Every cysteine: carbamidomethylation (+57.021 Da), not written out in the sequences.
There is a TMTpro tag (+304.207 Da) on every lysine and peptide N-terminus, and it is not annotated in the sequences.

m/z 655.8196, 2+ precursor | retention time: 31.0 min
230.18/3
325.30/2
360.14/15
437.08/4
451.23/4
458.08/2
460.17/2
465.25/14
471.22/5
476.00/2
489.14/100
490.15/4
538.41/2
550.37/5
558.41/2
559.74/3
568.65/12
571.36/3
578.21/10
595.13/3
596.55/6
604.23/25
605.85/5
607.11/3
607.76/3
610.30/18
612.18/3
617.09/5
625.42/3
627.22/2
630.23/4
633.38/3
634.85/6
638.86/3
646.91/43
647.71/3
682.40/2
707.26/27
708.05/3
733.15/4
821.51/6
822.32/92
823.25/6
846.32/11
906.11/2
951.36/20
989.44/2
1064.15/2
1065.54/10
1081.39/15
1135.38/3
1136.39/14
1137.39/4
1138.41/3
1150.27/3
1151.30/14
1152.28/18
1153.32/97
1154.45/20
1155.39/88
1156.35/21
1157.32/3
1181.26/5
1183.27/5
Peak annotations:
ion	m/z
y3	360.14
a1	437.08
b1	465.25
y4-H2O	471.22
y4	489.14
y4 M+1	490.15
a2	550.37
b2	578.21
y5	604.23
precursor-H2O++	646.91
b3	707.26
y6	733.15
b4	822.32
b4 M+1	823.25
y7	846.32
b5	951.36
b6	1065.54
b7	1136.39
b7 M+1	1137.39
ID: CLEDENAR (99%)
Formula: C46[13C]7H88N14[15N]2O20S | Monoisotopic mass: 1309.6257 Da | Bond coverage: 7 of 7 | From protein: Desmoplakin (DSP, P15924) | Protein positions: 1499-1506 | Protein's organism: Homo sapiens | Observed mass: 1309.625 Da

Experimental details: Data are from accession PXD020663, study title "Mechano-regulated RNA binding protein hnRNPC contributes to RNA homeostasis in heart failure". Biological source: Homo sapiens. Cleavage enzyme: trypsin. The peptide ions were fragmented by CID; the mass spectrometer was Orbitrap Fusion Lumos. Low-resolution MS/MS; allow 0.5 m/z on fragment masses.